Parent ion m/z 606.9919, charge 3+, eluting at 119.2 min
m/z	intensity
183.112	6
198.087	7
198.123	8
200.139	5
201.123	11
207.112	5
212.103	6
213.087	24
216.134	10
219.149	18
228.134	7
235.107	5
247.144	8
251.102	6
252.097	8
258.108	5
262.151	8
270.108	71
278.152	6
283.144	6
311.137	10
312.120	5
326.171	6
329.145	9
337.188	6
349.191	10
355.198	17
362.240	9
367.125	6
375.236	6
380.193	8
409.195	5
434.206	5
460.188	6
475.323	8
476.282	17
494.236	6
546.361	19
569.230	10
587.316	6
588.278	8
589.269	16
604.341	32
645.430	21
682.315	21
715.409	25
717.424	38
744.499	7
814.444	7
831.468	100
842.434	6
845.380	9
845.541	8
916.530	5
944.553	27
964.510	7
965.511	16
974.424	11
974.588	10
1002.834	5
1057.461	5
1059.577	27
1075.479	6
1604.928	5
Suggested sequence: STHENLYETVVAISKK - 99%
PTMs: none | Monoisotopic mass: 1817.9523 Da | Error: +0.8 ppm | Bond coverage: 9 of 15 | Source protein: DNA-directed RNA polymerase subunit omega (CT0248, Q8KFS4) | Location: 13-28 | Measured neutral mass: 1817.954 Da | Residues whose order the peaks leave open: S1-N5, S14-K16
Peak identities: y3 362.240, y4 475.323, y5 546.361, b5 569.230, y6 645.430, b6 682.315, y7 744.499, b7 845.380, y8 845.541, b8 974.424, y9 974.588, b9-H2O 1057.461, b9 1075.479

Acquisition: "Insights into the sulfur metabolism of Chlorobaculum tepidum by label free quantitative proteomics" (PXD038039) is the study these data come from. Sample source (organism): Chlorobaculum tepidum TLS. Digestion: trypsin. Peptide fragmentation: HCD.